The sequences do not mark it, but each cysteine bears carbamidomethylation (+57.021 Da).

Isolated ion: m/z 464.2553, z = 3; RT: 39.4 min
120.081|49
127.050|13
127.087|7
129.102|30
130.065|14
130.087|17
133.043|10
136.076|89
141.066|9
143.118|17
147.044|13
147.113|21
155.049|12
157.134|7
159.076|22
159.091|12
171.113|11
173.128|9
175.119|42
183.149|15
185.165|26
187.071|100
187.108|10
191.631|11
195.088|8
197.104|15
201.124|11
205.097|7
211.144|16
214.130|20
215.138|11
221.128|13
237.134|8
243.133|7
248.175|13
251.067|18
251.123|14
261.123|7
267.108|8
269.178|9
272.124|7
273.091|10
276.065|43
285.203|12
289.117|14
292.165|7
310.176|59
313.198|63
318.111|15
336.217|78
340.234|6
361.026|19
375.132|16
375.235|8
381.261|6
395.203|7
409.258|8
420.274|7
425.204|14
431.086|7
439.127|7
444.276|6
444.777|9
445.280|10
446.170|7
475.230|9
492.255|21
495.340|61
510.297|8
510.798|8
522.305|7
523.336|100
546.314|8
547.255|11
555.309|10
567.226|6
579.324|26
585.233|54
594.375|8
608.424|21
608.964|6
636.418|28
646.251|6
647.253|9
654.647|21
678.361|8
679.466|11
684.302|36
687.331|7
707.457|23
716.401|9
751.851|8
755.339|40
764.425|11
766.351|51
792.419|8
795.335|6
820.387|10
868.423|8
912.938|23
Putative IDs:
1) GRVPLLAVCDYK [very strong, 99%]
Modified residues: only the fixed ones; Calculated mass: 1389.7439 Da; Share of listed intensity explained: 41%; Bond coverage: 9 of 11; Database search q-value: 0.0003; Protein match: Plectin (PLEC, A0A3Q1MRS3); Protein's organism: Bos taurus; Residues the ladder does not order: G1-R2, P4-L5
Interpreted peaks: [(147.113, "y1"), (310.176, "y2"), (425.204, "y3"), (585.233, "y4"), (684.302, "y5"), (755.339, "y6"), (868.423, "y7"), (214.130, "b2"), (313.198, "b3"), (523.336, "b5"), (636.418, "b6"), (707.457, "b7"), (129.102, "y1-H2O"), (130.087, "y1-NH3"), (292.165, "y2-H2O"), (567.226, "y4-H2O"), (197.104, "b2-NH3"), (285.203, "a3"), (495.340, "a5"), (608.424, "a6"), (679.466, "a7"), (375.132, "internal-VCD"), (439.127, "internal-CDY"), (446.170, "internal-AVCD"), (133.043, "C(cam) immonium"), (136.076, "Y immonium")]

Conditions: Organism(s): Bos taurus. Peptides were generated by digestion with trypsin. Instrument = Q Exactive Plus; fragmentation = HCD.